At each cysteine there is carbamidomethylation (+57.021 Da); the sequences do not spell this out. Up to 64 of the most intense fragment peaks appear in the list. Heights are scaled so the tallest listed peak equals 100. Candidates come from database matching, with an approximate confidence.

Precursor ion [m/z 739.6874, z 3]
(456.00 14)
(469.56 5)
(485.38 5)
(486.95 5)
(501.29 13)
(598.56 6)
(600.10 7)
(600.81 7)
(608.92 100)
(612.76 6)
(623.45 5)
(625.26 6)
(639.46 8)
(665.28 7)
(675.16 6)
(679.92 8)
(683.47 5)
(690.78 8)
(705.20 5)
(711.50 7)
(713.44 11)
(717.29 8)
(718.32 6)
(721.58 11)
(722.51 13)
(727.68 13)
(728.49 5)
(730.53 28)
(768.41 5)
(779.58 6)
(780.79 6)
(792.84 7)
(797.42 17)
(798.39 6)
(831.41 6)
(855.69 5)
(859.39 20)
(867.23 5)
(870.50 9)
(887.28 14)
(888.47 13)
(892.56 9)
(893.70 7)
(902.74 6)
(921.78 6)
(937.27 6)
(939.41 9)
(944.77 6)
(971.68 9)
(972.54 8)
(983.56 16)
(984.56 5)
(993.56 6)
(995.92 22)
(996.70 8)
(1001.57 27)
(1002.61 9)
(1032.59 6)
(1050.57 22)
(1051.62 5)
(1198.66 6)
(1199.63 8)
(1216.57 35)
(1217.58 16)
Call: QVVSAATACIPFLENDDSNR[+10.0083], very strong
Molecular formula: C86[13C]6H147N23[15N]4O34S
Calculated monoisotopic mass: 2216.0407 Da
Precursor mass error: -0.2 ppm
Backbone bonds with an ion: 8 of 19
Protein match: DNA-directed RNA polymerase subunit beta (rpoB, A6QEJ4)
Residues: 616-635
Species: Staphylococcus aureus
Order taken from the database: Q1-V2, V3-A5, T7-C9, P11-F12, E14-D16, D17-R20
Fragment assignments:
| m/z | ion |
|---|---|
| 485.38 | b5 |
| 501.29 | y4 |
| 608.92 | y10++ |
| 623.45 | b12++ |
| 639.46 | b7-H2O |
| 665.28 | y11++ |
| 679.92 | b13++ |
| 831.41 | y14++ |
| 859.39 | y7 |
| 870.50 | b9-H2O |
| 983.56 | b10-H2O |
| 995.92 | y18++ |
| 1001.57 | b10 |
| 1002.61 | b10 isotope |
| 1216.57 | y10 |
| 1217.58 | y10 isotope |

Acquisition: The sample was sourced from Staphylococcus aureus subsp. aureus str. Newman. The peptides result from digestion with trypsin. Spectra were acquired by CID fragmentation. MS2 resolution: low (0.5 m/z tolerance).